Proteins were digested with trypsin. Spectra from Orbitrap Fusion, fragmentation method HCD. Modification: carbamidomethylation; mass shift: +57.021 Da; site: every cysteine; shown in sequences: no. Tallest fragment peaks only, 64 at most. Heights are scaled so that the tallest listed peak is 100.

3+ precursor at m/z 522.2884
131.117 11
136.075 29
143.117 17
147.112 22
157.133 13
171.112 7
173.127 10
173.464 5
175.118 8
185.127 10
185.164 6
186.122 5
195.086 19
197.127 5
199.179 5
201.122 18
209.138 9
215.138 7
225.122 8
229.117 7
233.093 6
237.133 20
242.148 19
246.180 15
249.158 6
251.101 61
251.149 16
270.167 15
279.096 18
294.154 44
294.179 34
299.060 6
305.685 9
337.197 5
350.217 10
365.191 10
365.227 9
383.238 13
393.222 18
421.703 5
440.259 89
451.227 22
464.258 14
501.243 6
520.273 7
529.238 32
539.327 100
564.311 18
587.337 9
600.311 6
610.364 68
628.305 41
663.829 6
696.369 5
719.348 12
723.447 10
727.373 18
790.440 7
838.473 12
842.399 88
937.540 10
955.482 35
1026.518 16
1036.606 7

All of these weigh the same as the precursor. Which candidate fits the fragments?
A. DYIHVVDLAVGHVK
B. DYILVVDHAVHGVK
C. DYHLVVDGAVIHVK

DYIHVVDLAVGHVK, labeled A. Per candidate, the matched b and y ions number 21 for A, 11 for B and 13 for C.

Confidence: near certain
Fragment matches: 136.075 immonium Y, 143.117 internal-AV-CO, 147.112 y1, 157.133 internal-LA-CO, 171.112 internal-AV, 185.127 internal-LA, 195.086 internal-GH, 201.122 internal-DL-CO, 209.138 internal-HV-CO, 229.117 internal-DL, 237.133 internal-HV, 246.180 y2, 251.101 a2, 251.149 internal-IH, 270.167 y5++, 279.096 b2, 294.154 internal-VGH, 305.685 y6++, 350.217 internal-IHV, 365.191 internal-AVGH, 365.227 y3-H2O, 383.238 y3, 393.222 internal-VGHV, 421.703 b7++, 440.259 y4, 451.227 internal-HVVD, 501.243 a4, 529.238 b4, 539.327 y5, 587.337 y11++, 600.311 a5, 610.364 y6, 628.305 b5, 723.447 y7, 727.373 b6, 838.473 y8, 842.399 b7, 937.540 y9, 955.482 b8, 1026.518 b9, 1036.606 y10